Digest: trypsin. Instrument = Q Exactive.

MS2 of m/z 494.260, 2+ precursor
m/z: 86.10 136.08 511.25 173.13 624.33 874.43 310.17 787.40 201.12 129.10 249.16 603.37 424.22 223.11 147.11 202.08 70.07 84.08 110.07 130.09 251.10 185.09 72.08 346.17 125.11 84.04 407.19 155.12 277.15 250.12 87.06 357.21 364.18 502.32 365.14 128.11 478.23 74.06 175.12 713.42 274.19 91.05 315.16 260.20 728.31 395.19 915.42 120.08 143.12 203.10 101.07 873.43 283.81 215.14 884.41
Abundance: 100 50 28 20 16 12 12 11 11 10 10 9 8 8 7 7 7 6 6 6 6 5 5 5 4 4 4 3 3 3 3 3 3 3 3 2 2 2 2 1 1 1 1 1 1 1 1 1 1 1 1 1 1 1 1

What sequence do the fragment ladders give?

For precursor m/z 494.260 and charge 2+: neutral mass 986.505 Da.

The y ions, taken from the C-terminus, build up from water plus a proton (19.018):
y1 147.11: +128.09 = K
y2 310.17: +163.06 = Y
y3 424.22: +114.05 = N
y4 511.25: +87.03 = S
y5 624.33: +113.08 = L/I
y6 787.40: +163.07 = Y
y7 874.43: +87.03 = S
Last y -> MH+ (whole peptide): 113.08 = L/I

Start at 1.007 (a proton) and follow the b series from the N-terminus:
b2 201.12: +200.11 = tentatively L/I + S, or T + V, order unknown
b3 364.18: +163.06 = Y

Peptide match LSYISNYK; calc. mass 986.507 Da. Telling L from I takes more than these masses.

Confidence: high, 99%
Fragment ions: 84.08: imm K-NH3 | 86.10: imm L/I | 87.06: imm N | 129.10: y1-H2O | 130.09: y1-NH3 | 136.08: imm Y | 147.11: y1 | 173.13: a2 | 201.12: b2 | 202.08: int SN | 223.11: int SY-CO | 249.16: int YI-CO | 251.10: int SY | 277.15: int YI | 310.17: y2 | 315.16: int ISN | 346.17: b3-H2O | 364.18: b3 | 365.14: int SNY | 407.19: y3-NH3 | 424.22: y3 | 478.23: int YISN | 511.25: y4 | 624.33: y5 | 787.40: y6 | 874.43: y7